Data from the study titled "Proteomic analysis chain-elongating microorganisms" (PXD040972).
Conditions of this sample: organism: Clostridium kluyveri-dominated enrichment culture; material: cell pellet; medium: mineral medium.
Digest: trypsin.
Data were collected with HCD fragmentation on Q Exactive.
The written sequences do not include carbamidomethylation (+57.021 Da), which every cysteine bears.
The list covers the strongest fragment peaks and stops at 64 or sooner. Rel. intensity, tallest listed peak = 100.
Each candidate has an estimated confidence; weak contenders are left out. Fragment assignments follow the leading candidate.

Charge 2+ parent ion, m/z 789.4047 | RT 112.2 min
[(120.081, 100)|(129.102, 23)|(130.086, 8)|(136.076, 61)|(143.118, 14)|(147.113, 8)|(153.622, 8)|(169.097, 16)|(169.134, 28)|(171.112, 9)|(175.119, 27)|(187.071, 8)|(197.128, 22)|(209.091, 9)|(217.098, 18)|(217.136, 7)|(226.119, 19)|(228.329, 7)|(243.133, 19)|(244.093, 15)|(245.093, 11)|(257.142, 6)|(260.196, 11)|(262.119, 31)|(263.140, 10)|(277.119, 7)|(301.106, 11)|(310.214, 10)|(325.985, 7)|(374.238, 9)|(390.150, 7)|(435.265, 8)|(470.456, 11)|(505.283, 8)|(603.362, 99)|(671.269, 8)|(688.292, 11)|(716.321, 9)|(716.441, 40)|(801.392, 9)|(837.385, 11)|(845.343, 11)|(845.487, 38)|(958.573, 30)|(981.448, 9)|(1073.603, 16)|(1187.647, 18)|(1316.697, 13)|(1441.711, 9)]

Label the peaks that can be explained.
175.119	y1
435.265	y3
603.362	y5
716.441	y6
845.487	y7
958.573	y8
1073.603	y9
1187.647	y10
1316.697	y11
262.119	b2
245.093	b2-NH3
845.343	b7-NH3
169.097	PA internal
243.133	LE internal
244.093	NE internal
120.081	F immonium

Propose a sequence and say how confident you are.
- FNENDLEIPAFLR (prob. 0.99)

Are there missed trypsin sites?
None present.

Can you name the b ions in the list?
b2.